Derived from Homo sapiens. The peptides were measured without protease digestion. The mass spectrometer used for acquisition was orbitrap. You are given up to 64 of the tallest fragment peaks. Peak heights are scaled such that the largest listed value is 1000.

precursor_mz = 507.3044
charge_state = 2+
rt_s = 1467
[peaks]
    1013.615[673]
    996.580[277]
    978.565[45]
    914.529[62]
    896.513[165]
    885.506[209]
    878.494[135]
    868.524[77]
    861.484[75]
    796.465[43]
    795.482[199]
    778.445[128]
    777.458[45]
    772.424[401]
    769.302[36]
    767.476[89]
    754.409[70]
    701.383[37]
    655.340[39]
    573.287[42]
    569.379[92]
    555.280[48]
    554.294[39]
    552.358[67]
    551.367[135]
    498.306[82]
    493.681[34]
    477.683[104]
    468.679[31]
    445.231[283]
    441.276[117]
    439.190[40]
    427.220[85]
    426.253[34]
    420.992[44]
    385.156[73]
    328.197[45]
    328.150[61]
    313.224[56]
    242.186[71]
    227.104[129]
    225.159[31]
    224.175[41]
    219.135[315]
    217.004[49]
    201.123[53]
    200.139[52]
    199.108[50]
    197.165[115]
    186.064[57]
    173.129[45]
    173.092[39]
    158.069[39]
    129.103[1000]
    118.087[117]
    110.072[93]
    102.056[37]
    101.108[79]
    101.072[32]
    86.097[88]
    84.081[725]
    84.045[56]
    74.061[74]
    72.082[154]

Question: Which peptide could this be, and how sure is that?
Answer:
#1 KLAKQPETV, probability 0.99

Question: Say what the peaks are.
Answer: immonium V (72.082), immonium T (74.061), immonium E-H2O (84.045), immonium K-NH3 (84.081), immonium L/I (86.097), immonium Q (101.072), a1 (101.108), immonium E (102.056), y1 (118.087), int(PE-CO) (199.108), int(AK) (200.139), y2-H2O (201.123), y2 (219.135), b2-H2O (224.175), b2-NH3 (225.159), int(PE) (227.104), b2 (242.186), b3 (313.224), int(PET) (328.150), int(AKQ) (328.197), y4-H2O (427.220), y4 (445.231), p-H2O++ (498.306), b5-H2O (551.367), b5-NH3 (552.358), y5-H2O (555.280), b5 (569.379), y5 (573.287), y6 (701.383), y7-H2O (754.409), a7 (767.476), y7 (772.424), b7-H2O (777.458), b7-NH3 (778.445), b7 (795.482), a8 (868.524), y8 (885.506), b8 (896.513)

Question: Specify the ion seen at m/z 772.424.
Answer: The annotation at m/z 772.424 is y7, which stands for the last 7 residues (AKQPETV), charge 1+.

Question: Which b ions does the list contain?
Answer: b2, b3, b5, b7 and b8.